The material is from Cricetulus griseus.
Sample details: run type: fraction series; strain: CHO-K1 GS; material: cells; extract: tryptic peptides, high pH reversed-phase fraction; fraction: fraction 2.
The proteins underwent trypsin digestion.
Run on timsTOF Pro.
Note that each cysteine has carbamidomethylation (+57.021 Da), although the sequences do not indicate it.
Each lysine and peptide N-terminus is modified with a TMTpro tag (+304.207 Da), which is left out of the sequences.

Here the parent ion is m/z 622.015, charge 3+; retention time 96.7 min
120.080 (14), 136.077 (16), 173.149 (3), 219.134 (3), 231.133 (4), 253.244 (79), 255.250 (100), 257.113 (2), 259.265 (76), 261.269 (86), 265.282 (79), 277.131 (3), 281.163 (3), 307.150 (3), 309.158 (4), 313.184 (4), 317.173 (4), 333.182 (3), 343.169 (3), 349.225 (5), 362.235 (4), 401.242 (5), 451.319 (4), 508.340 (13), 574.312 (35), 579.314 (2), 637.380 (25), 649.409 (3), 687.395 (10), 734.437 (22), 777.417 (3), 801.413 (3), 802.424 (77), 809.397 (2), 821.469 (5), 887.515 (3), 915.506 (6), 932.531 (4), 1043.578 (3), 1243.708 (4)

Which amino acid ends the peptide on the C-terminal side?
Lysine, K.

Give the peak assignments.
{"362.235": "b1+", "451.319": "y1+", "508.340": "y2+", "574.312": "b3+", "637.380": "y3+", "687.395": "b4+", "734.437": "y4+", "802.424": "b5+", "821.469": "y5+", "887.515": "a6+", "915.506": "b6+", "1043.578": "b7+"}

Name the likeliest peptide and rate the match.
{"GPDIDLQSPEGK": "99%"}

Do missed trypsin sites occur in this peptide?
Zero missed sites.

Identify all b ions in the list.
b1, b3, b4, b5, b6 and b7.

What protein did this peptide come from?
Neuroblast differentiation-associated protein AHNAK isoform X20 (Ahnak, A0A9J7GVT0), residues 4899 to 4910; the same sequence is also encoded elsewhere (other genes: 1).